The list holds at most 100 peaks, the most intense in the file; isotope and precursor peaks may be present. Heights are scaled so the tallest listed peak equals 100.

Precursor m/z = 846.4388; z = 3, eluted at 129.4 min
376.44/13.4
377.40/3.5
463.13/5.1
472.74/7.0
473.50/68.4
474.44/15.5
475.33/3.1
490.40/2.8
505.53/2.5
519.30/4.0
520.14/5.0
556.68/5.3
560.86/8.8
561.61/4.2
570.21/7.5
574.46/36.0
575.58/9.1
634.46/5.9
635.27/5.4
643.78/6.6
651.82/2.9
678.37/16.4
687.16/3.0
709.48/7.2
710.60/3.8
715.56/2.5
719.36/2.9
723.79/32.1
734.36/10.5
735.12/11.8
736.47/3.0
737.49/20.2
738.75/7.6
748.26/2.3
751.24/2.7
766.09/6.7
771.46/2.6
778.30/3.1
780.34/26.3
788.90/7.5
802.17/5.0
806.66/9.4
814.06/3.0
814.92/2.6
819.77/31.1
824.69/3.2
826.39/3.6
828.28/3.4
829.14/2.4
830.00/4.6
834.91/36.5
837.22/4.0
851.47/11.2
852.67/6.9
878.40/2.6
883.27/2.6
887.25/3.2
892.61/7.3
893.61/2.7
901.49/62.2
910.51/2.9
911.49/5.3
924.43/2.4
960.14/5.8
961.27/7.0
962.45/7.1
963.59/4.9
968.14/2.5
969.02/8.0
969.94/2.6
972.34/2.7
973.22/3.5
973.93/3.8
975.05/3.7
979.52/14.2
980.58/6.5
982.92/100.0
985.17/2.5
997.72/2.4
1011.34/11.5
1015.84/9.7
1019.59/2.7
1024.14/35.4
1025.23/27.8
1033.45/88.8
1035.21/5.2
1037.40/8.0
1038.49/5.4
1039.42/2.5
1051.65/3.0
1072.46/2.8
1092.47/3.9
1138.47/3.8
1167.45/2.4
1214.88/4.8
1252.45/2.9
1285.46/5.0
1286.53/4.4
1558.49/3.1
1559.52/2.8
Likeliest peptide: [TMT6plex]-WQHNEITFC[Carbamidomethyl]IQNYTPK[TMT6plex] [0.99]
Elemental formula: C110[13C]8H175N27[15N]2O31S | Explained intensity: 54% | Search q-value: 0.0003 | Organism: Homo sapiens | Order not fixed by the main ion series: W1-Q2, H3-E5, T7-C9
Ions assigned:
ion	m/z
b13 2+	982.92
b14 2+	1033.45
y2	473.50
b11-H2O 2+	834.91
y3	574.46
b14-H2O 2+	1024.14
b9 2+	723.79
b10 2+	780.34
y4	737.49
y2 iso1	474.44
y6	979.52
y1	376.44
y5	851.47
y3 iso1	575.58
b7-H2O 2+	560.86
b6	1037.40
y5 iso1	852.67
y6 iso1	980.58
b6 iso1	1038.49
y1 iso1	377.40
b6-H2O	1019.59
y14 2+	997.72
b5	924.43

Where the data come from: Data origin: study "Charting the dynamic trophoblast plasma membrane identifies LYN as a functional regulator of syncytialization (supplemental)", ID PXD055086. This sample is of Homo sapiens origin. Conditions of this sample: extract: streptavidin enrichment of proximity-biotinylated plasma membrane proteins. Proteolytic enzyme: trypsin. The fragmentation method was CID, and the measurements were made on Orbitrap Fusion Lumos. Low-resolution MS/MS; allow 0.5 m/z on fragment masses.